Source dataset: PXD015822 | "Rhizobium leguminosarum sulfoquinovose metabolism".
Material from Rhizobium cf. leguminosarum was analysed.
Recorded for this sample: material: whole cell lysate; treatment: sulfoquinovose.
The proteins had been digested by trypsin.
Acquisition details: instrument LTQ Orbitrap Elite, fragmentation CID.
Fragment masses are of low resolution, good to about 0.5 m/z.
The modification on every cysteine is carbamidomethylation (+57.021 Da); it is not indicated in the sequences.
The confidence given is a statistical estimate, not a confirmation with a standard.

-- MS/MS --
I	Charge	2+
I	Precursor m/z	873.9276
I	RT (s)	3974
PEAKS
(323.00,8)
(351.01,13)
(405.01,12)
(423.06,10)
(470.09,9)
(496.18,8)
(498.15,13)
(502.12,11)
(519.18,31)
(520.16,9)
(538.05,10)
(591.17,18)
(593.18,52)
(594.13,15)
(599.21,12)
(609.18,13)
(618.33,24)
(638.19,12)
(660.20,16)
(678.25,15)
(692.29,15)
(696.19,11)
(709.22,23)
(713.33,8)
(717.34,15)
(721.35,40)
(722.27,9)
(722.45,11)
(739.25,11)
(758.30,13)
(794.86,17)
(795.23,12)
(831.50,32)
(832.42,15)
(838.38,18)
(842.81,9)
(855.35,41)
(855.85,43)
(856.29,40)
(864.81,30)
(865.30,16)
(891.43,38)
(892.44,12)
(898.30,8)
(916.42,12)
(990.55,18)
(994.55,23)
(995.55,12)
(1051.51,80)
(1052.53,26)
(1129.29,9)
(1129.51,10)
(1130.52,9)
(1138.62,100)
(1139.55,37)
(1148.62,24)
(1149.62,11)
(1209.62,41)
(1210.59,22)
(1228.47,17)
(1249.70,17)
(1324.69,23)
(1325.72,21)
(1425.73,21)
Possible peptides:
1. TGYTDASGYNVVTSALK, probability 99%
Modifications: none
Elemental formula: C76H119N19O28
Calculated monoisotopic mass: 1745.8472 Da
Explained intensity: 53%
Precursor neutral mass: 1745.841 Da
Ions assigned:
423.06,b4
519.18,y5
591.17,b6-H2O
609.18,b6
618.33,y6
678.25,b7-H2O
696.19,b7
713.33,y14++
717.34,y7
794.86,y15++
831.50,y8
832.42,y8 13C
864.81,prec-H2O++
898.30,b9-H2O
916.42,b9
994.55,y9
995.55,y9 13C
1051.51,y10
1052.53,y10 13C
1129.51,b11
1130.52,b11 13C
1138.62,y11
1139.55,y11 13C
1209.62,y12
1210.59,y12 13C
1228.47,b12
1324.69,y13
1325.72,y13 13C
1425.73,y14